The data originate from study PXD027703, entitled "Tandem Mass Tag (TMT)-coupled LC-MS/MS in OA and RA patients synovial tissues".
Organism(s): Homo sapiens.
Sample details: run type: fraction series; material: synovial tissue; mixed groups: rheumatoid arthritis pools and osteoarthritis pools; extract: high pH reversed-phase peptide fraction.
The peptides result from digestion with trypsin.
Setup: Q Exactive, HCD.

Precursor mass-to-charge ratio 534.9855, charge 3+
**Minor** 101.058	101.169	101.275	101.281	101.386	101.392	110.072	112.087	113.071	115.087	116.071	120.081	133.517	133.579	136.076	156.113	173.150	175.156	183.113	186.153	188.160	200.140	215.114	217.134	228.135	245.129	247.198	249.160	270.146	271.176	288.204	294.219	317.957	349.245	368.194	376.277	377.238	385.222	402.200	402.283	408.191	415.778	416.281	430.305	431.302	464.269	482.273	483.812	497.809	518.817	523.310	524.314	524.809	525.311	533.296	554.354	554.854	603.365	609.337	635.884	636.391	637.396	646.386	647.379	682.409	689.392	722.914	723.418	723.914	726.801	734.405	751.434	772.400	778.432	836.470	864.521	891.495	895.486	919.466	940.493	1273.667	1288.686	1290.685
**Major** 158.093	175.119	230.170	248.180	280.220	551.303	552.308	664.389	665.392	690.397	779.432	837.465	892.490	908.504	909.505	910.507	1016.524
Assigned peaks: 175.119 (y1 +R); 609.337 (y5); 772.400 (y6 +Y); 919.466 (y7 +F); 1016.524 (y8 +P); 294.219 (b1^2+ +[TMT6plex]-K[TMT6plex]); 416.281 (b3^2+ +PF); 497.809 (b4^2+ +Y); 554.354 (b5^2+ +L); 635.884 (b6^2+ +Y); 158.093 (y1-17); 215.114 (y2-17); 112.087 (Imm-R-17); 120.081 (Imm-F); 136.076 (Imm-Y); 230.170 (tag ion); 554.854 (b5^2+ iso1)
Peptide call: [TMT6plex]-K[TMT6plex]PFYLYTGR
Match confidence: secure, 99%
Lower-ranked matches: none
Molecular formula: C72[13C]8H121N15[15N]2O17
Calculated mass: 1601.9335 Da
Intensity explained: 28%
Cleavages seen: 7 of 8
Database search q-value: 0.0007
Protein: Tryptophan--tRNA ligase, cytoplasmic (WARS1, P23381)
Position in protein: 154-162